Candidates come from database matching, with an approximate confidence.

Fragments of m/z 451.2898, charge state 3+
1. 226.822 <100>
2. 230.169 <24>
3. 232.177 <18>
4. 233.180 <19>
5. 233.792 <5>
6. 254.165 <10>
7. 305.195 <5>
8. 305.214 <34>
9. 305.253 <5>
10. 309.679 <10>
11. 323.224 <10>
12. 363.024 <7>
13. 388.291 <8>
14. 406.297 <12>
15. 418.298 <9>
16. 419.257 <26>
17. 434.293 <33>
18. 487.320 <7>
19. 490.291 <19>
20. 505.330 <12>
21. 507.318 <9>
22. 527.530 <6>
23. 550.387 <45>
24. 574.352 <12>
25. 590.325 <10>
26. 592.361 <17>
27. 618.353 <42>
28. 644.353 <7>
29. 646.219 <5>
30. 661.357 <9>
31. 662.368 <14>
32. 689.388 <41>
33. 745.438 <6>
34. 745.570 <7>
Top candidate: [TMTpro]-NAQAIVK[TMTpro] (very likely, 95%)
Modified residues: a TMTpro tag on the N-terminus and a TMTpro tag on K7 | Elemental formula: C48[13C]14H108N12[15N]4O16 | Precursor error: -0.3 ppm | Intensity explained: 40% | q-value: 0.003 | Residues whose order the peaks leave open: V6-K7
Ion assignments: [(305.214, "intact tag"), (419.257, "b1"), (434.293, "y1-NH3"), (490.291, "b2"), (550.387, "y2"), (618.353, "b3"), (689.388, "b4")]

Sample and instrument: Proteolysis: trypsin. Acquisition was done on Orbitrap Fusion Lumos.